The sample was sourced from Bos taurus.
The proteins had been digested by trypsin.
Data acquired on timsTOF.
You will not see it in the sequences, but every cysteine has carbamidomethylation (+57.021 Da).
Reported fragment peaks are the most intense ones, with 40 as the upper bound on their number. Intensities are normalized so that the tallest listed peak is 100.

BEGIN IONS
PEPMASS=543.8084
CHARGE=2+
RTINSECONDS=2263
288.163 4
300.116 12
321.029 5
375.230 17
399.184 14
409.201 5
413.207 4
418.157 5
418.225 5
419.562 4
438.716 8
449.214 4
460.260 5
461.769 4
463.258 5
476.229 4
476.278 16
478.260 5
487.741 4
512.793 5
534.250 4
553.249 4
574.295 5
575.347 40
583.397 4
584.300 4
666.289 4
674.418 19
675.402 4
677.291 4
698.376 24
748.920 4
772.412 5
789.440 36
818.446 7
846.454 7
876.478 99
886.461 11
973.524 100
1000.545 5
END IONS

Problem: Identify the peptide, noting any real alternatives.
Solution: LPSDVVTTVR (firm)

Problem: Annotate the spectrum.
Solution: int PSD (300.116), y3 (375.230), int PSDV (399.184), b4 (413.207), y4 (476.278), y9-H2O²⁺ (478.260), y5 (575.347), y6 (674.418), y7-NH3 (772.412), y7 (789.440), y8 (876.478), y9 (973.524)